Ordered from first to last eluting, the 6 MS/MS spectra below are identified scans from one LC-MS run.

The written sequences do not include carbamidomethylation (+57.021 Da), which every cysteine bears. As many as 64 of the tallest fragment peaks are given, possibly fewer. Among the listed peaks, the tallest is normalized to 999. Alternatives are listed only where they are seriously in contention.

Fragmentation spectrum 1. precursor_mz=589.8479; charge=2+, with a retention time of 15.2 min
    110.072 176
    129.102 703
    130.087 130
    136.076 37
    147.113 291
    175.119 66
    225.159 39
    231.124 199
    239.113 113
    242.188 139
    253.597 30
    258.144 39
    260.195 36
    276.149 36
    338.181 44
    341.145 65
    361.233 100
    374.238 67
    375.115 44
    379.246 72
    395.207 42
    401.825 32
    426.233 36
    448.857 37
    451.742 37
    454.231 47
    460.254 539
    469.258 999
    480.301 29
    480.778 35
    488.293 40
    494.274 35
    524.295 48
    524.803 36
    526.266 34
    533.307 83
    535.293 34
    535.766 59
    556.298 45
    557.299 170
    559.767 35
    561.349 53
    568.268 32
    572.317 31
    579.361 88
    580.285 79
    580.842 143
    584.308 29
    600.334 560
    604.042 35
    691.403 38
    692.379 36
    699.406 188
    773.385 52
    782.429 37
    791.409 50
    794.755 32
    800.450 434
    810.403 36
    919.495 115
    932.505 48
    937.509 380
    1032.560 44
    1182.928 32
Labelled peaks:
m/z 147.113: y1
m/z 260.195: y2
m/z 374.238: y3
m/z 600.334: y5
m/z 699.406: y6
m/z 800.450: y7
m/z 937.509: y8
m/z 469.258: y8^2
m/z 533.307: y9^2
m/z 242.188: b2
m/z 379.246: b3
m/z 579.361: b5
m/z 919.495: b8
m/z 460.254: b8^2
m/z 129.102: y1-H2O
m/z 130.087: y1-NH3
m/z 524.295: y9-H2O^2
m/z 225.159: b2-NH3
m/z 361.233: b3-H2O
m/z 561.349: b5-H2O
m/z 451.742: b8-NH3^2
m/z 580.842: parent-H2O^2
m/z 239.113: int HT
m/z 338.181: int HTV
m/z 341.145: int PEN
m/z 454.231: int PENI
m/z 110.072: Imm-H
Plausible peptides:
- LKHTVPENIK, almost certain

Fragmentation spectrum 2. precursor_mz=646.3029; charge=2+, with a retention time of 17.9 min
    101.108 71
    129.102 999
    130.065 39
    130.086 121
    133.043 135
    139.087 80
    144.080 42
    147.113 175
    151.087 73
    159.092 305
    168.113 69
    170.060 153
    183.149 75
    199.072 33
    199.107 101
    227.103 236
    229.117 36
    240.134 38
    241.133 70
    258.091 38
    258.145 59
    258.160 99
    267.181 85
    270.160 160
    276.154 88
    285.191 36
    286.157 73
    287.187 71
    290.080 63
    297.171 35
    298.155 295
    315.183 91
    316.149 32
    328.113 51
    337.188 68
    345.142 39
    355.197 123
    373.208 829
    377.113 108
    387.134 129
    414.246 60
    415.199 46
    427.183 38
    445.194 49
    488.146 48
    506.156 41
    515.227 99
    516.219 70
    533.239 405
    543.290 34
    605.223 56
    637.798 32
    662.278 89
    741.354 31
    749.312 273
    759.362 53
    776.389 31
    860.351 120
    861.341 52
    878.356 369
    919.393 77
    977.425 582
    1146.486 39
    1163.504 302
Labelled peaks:
m/z 147.113: y1
m/z 276.154: y2
m/z 373.208: y3
m/z 533.239: y4
m/z 662.278: y5
m/z 749.312: y6
m/z 878.356: y7
m/z 977.425: y8
m/z 1163.504: y9
m/z 315.183: b2
m/z 414.246: b3
m/z 543.290: b4
m/z 759.362: b6
m/z 919.393: b7
m/z 129.102: y1-H2O
m/z 130.086: y1-NH3
m/z 258.145: y2-H2O
m/z 355.197: y3-H2O
m/z 515.227: y4-H2O
m/z 516.219: y4-NH3
m/z 860.351: y7-H2O
m/z 861.341: y7-NH3
m/z 1146.486: y9-NH3
m/z 297.171: b2-H2O
m/z 298.155: b2-NH3
m/z 741.354: b6-H2O
m/z 101.108: a1
m/z 287.187: a2
m/z 637.798: parent-NH3^2
m/z 199.107: int PE-CO
m/z 227.103: int PE
m/z 229.117: int VE
m/z 258.091: int CP
m/z 258.160: int WV-CO
m/z 286.157: int WV
m/z 290.080: int EC
m/z 316.149: int VES
m/z 377.113: int SEC
m/z 387.134: int ECP
m/z 415.199: int WVE
m/z 445.194: int VESE
m/z 506.156: int ESEC
m/z 133.043: Imm-C(cam)
m/z 159.092: Imm-W
Plausible peptides:
- KWVESECPEK, almost certain

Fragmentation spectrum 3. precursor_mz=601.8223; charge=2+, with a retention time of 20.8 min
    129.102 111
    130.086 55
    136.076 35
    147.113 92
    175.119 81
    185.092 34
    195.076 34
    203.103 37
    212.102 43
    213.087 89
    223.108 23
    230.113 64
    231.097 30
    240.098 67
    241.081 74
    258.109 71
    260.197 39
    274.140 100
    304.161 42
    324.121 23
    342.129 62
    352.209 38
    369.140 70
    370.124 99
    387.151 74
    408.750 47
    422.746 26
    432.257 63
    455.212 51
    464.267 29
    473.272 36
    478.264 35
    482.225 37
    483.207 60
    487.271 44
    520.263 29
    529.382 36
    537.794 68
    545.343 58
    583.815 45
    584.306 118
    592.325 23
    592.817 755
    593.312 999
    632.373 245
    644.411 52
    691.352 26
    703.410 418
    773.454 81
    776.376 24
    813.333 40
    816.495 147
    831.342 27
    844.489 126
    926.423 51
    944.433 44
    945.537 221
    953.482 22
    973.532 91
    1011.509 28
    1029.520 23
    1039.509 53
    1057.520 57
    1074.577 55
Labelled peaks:
m/z 175.119: y1
m/z 304.161: y2
m/z 432.257: y3
m/z 545.343: y4
m/z 632.373: y5
m/z 703.410: y6
m/z 352.209: y6^2
m/z 816.495: y7
m/z 408.750: y7^2
m/z 945.537: y8
m/z 473.272: y8^2
m/z 1074.577: y9
m/z 537.794: y9^2
m/z 258.109: b2
m/z 387.151: b3
m/z 464.267: y8-H2O^2
m/z 240.098: b2-H2O
m/z 241.081: b2-NH3
m/z 369.140: b3-H2O
m/z 370.124: b3-NH3
m/z 482.225: b4-H2O
m/z 483.207: b4-NH3
m/z 1011.509: b9-NH3
m/z 230.113: a2
m/z 592.817: parent-H2O^2
m/z 593.312: parent-NH3^2
Plausible peptides:
- QEEIASLKER, almost certain
Probably mixed in: ETEAEDRIIK (2+, m/z 602.31): y1 147.113, b2 231.097, y2 260.197, y4 529.382, y5 644.411, y6 773.454, y7 844.489, b8 944.433, y8 973.532, b9 1057.520

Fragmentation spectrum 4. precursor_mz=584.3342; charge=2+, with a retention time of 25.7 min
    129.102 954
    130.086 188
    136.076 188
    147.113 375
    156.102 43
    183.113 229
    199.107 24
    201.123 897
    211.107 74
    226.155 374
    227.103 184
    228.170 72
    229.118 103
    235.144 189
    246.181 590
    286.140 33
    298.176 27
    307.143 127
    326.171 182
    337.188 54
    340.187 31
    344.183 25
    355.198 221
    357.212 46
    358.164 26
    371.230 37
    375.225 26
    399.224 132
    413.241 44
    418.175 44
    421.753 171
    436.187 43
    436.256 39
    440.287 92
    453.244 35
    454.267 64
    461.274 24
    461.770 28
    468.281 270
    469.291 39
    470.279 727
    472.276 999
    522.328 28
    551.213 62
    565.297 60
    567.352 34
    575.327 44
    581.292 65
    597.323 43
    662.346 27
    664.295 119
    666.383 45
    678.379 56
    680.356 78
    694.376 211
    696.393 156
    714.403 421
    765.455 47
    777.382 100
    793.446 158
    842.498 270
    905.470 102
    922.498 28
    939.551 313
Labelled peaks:
m/z 147.113: y1
m/z 246.181: y2
m/z 375.225: y3
m/z 472.276: y4
m/z 714.403: y6
m/z 842.498: y7
m/z 421.753: y7^2
m/z 939.551: y8
m/z 470.279: y8^2
m/z 229.118: b2
m/z 326.171: b3
m/z 454.267: b4
m/z 696.393: b6
m/z 793.446: b7
m/z 129.102: y1-H2O
m/z 130.086: y1-NH3
m/z 228.170: y2-H2O
m/z 357.212: y3-H2O
m/z 567.352: y5-H2O
m/z 413.241: y7-NH3^2
m/z 461.274: y8-H2O^2
m/z 461.770: y8-NH3^2
m/z 211.107: b2-H2O
m/z 436.256: b4-H2O
m/z 565.297: b5-H2O
m/z 678.379: b6-H2O
m/z 340.187: b6-NH3^2
m/z 905.470: b8-NH3
m/z 201.123: a2
m/z 298.176: a3
m/z 765.455: a7
m/z 575.327: parent-H2O^2
m/z 199.107: int PE-CO
m/z 226.155: int PK
m/z 227.103: int PE
m/z 337.188: int PKE-H2O
m/z 355.198: int PKE
m/z 371.230: int KEI
m/z 468.281: int PKEI
m/z 694.376: int PKEIPE
Plausible peptides:
- EVPKEIPEVK, almost certain

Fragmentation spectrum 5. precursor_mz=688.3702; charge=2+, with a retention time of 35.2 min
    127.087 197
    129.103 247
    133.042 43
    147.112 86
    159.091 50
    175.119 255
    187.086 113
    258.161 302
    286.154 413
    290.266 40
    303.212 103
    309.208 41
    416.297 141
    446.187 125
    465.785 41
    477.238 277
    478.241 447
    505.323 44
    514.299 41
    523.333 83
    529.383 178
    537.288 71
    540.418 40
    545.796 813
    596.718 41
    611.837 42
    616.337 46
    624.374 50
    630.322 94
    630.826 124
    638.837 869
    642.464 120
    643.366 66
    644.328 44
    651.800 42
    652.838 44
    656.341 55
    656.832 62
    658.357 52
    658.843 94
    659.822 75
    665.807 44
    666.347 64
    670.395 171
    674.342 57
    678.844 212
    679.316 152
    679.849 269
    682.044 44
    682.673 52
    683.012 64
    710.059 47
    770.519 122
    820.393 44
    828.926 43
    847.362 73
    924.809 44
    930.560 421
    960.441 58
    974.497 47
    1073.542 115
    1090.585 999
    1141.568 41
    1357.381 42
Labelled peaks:
m/z 175.119: y1
m/z 303.212: y2
m/z 416.297: y3
m/z 529.383: y4
m/z 642.464: y5
m/z 770.519: y6
m/z 930.560: y7
m/z 465.785: y7^2
m/z 1090.585: y8
m/z 545.796: y8^2
m/z 638.837: y9^2
m/z 286.154: b2
m/z 446.187: b3
m/z 847.362: b6
m/z 960.441: b7
m/z 1073.542: b8
m/z 537.288: y8-NH3^2
m/z 630.322: y9-NH3^2
m/z 258.161: a2
m/z 679.849: parent-NH3^2
m/z 133.042: Imm-C(cam)
m/z 159.091: Imm-W
m/z 630.826: y9-NH3^2 13C
Plausible peptides:
- VWCCQILLKR, almost certain

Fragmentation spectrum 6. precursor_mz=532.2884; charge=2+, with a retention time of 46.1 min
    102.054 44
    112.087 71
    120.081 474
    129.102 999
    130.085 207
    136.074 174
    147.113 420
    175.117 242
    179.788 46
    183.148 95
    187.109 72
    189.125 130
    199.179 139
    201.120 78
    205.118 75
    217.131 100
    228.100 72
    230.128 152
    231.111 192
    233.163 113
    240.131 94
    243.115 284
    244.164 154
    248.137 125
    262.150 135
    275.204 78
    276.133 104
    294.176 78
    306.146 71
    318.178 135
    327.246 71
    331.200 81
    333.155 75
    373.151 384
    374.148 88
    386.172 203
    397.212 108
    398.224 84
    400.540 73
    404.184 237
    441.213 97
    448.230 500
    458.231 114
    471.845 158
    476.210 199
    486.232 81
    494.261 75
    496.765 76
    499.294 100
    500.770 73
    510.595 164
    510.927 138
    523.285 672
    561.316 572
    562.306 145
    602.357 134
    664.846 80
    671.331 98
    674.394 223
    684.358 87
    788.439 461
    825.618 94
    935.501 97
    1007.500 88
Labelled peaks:
m/z 175.117: y1
m/z 262.150: y2
m/z 448.230: y3
m/z 561.316: y4
m/z 674.394: y5
m/z 788.439: y6
m/z 276.133: b2
m/z 373.151: b3-NH3
m/z 486.232: b4-NH3
m/z 248.137: a2
m/z 523.285: parent-H2O^2
m/z 112.087: Imm-R-NH3
m/z 120.081: Imm-F
Plausible peptides:
- FQNLLWSR, almost certain

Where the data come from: Conditions of this sample: run type: standard. Method used for fragmentation: HCD. Origin: chemical peptide synthesis.